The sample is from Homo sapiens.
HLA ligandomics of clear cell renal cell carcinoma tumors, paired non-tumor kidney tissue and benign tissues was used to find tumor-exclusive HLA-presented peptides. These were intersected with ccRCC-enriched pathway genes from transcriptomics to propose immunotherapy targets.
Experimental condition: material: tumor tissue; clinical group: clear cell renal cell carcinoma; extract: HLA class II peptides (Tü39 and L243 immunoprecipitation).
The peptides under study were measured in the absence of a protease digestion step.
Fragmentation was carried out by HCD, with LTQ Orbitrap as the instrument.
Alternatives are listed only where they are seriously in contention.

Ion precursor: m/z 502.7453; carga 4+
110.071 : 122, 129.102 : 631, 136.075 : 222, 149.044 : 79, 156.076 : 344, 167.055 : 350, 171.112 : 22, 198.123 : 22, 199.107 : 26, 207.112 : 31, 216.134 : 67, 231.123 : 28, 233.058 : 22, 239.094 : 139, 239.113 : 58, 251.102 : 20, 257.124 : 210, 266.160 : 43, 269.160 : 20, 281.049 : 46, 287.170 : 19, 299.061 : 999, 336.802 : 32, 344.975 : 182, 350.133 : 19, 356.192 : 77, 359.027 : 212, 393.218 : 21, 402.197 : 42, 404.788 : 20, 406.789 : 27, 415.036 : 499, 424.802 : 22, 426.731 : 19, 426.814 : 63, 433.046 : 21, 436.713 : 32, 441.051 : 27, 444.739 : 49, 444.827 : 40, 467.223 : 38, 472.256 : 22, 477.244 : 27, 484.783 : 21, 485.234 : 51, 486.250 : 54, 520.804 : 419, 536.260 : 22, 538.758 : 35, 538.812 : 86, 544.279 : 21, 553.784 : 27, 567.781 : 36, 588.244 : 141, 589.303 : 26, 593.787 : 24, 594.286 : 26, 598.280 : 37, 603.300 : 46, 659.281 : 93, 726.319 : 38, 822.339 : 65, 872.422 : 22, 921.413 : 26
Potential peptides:
* SKADYEKHKVYACEVTH | 99%
Elemental formula: C88H134N24O28S; Precursor error: +0.0 ppm; Observed mass: 2006.952 Da
Annotated peaks: y1 156.08, y2 257.12, y3 356.19, y4 485.23, y5 588.24, y6 659.28, y7 822.34, y8 921.41, y10^2 593.79, y13^3 536.26, y15^3 598.28, b2 216.13, b3 287.17, b4 402.20, b9^2 544.28, y2-H2O 239.11, y4-H2O 467.22, b2-H2O 198.12, b2-NH3 199.11, b3-H2O 269.16, ADY internal 350.13, immonium H 110.07, immonium Y 136.08, y10^2 13C 594.29